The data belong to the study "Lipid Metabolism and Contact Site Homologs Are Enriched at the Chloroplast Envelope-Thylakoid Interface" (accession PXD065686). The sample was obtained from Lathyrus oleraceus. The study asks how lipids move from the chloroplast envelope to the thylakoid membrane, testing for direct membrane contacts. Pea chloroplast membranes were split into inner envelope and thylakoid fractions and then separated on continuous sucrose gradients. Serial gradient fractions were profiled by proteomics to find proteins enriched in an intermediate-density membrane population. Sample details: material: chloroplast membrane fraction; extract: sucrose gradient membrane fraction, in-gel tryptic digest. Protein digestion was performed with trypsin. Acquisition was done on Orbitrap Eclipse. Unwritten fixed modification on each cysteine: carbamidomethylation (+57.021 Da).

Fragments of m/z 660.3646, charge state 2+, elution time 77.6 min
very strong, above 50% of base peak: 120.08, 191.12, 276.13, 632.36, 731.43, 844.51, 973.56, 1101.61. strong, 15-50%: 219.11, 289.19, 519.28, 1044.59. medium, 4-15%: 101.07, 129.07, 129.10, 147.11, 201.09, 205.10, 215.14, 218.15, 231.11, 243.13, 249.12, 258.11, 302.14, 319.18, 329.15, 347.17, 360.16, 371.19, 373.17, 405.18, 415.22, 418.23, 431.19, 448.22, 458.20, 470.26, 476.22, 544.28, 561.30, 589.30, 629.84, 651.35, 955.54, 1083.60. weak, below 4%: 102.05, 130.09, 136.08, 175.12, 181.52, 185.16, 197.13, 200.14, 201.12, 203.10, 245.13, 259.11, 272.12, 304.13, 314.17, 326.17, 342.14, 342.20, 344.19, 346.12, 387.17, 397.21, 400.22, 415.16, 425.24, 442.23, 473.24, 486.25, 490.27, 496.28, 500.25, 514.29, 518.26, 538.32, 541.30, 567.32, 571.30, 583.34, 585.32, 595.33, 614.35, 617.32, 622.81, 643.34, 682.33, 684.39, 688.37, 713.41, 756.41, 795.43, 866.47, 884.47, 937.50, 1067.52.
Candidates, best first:
#1 AFGAELVLTEAAK | 0.99
Modifications: none
Chemical formula: C60H98N14O19
Calculated monoisotopic mass: 1318.7133 Da
Intensity explained: 82%
Backbone bonds with an ion: 11 of 12
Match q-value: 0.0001
From protein: Cysteine synthase (KIW84_073094, A0A9D4VMZ2)
Position in protein: 174-186
Peak labels: 101.07 [internal-GA-CO], 102.05 [imm E], 120.08 [imm F], 129.07 [internal-GA], 129.10 [y1-H2O], 130.09 [y1-NH3], 147.11 [y1], 191.12 [a2], 197.13 [internal-LT-H2O], 200.14 [y2-H2O], 201.09 [internal-AE], 201.12 [y2-NH3], 205.10 [internal-FG], 215.14 [internal-LT], 218.15 [y2], 219.11 [b2], 243.13 [internal-EL], 258.11 [internal-GAE], 272.12 [internal-EAA], 276.13 [b3], 289.19 [y3], 314.17 [internal-AEL], 319.18 [a4], 342.20 [internal-ELV], 347.17 [b4], 371.19 [internal-GAEL], 373.17 [internal-TEAA], 400.22 [y4-H2O], 405.18 [internal-FGAE], 418.23 [y4], 448.22 [a5], 458.20 [b5-H2O], 476.22 [b5], 514.29 [y10-NH3++], 519.28 [y5], 561.30 [a6], 589.30 [b6], 614.35 [y6-H2O], 632.36 [y6], 688.37 [b7], 731.43 [y7], 844.51 [y8], 973.56 [y9], 1044.59 [y10], 1083.60 [y11-H2O], 1101.61 [y11]